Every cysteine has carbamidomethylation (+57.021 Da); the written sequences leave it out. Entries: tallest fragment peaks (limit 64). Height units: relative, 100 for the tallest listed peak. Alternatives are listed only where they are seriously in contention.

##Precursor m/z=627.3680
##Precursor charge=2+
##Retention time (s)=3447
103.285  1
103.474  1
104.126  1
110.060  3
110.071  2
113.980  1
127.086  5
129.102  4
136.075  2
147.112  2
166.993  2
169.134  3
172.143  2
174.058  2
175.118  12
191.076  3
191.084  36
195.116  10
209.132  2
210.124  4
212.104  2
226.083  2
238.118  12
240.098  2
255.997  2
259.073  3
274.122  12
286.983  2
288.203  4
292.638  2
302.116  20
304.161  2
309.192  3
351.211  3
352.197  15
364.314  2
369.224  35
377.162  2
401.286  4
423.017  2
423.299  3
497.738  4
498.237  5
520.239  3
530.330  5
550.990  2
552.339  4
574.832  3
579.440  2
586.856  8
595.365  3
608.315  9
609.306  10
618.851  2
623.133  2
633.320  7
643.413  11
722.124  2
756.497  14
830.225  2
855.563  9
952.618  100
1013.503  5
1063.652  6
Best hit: (+26.02)-M(+15.99)QPVLLEIIR
Certainty: 0.90
Modifications: an acetaldehyde adduct on the N-terminus and oxidation on M1
Calculated monoisotopic mass: 1252.7213 Da
Precursor mass error: +0.1 ppm
Bonds covered: 9 of 9
Taxon: Prevotella intermedia
Measured neutral mass: 1252.721 Da
Residues whose order the peaks leave open: none
Marked peaks: 174.058 [b1]; 175.118 [y1]; 238.118 [b2-64]; 274.122 [a2]; 288.203 [y2]; 302.116 [b2]; 401.286 [y3]; 423.299 [internal PVLL]; 498.237 [b4]; 530.330 [y4]; 552.339 [internal PVLLE]; 595.365 [precursor-64^2]; 618.851 [precursor-17^2]; 643.413 [y5]; 756.497 [y6]; 855.563 [y7]; 952.618 [y8]; 1063.652 [y9-17]

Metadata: Organism of origin: Prevotella intermedia ATCC 25611 = DSM 20706. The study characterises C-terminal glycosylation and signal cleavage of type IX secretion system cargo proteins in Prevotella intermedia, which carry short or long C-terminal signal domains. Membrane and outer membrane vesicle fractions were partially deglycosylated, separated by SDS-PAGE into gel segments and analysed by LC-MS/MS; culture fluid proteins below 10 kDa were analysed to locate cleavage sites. Sample conditions: strain: ATCC 25611; medium: brain-heart infusion and tryptic soy broth with hemin, vitamin K and cysteine; time: 24 h growth. The sample was digested using trypsin. Tandem mass spectra were obtained on Orbitrap Fusion Lumos.